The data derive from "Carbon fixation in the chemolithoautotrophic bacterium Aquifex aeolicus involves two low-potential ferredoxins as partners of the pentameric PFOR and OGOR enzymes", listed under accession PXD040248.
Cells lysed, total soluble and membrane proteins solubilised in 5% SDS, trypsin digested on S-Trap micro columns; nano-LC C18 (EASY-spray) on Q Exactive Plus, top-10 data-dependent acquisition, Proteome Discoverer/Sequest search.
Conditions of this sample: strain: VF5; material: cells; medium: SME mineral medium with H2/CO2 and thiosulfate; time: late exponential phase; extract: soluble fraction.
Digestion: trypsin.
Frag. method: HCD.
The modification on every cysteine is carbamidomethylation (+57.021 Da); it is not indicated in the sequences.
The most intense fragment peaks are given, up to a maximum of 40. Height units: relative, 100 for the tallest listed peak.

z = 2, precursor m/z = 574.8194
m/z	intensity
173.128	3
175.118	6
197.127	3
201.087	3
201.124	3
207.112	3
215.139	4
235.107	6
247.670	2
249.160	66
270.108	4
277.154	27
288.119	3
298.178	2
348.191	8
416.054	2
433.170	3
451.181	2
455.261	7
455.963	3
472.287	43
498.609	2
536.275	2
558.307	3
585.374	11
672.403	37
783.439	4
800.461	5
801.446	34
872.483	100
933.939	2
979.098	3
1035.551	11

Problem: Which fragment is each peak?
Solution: y1 +R (175.118), y4 +PVT (472.287), y5 +I (585.374), y6 +S (672.403), y7 +E (801.446), y8 +A (872.483), y9 +Y (1035.551), b2 +LY (277.154), b3 +A (348.191), y4-NH3 (455.261), y7-H2O (783.439), a2 (249.160), internal-SI-CO (173.128), internal-PV (197.127), internal-AE (201.087), internal-SI (201.124), internal-YA-CO (207.112), internal-YA (235.107), internal-AES-H2O (270.108), internal-AES (288.119), internal-SIP (298.178), internal-YAES (451.181)

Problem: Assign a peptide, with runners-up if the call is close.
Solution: LYAESIPVTR - very strong

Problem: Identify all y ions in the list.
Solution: y1, y4, y5, y6, y7, y8 and y9.

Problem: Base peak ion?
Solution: The annotation at m/z 872.483 is y8, which stands for the last 8 residues (AESIPVTR), charge 1+.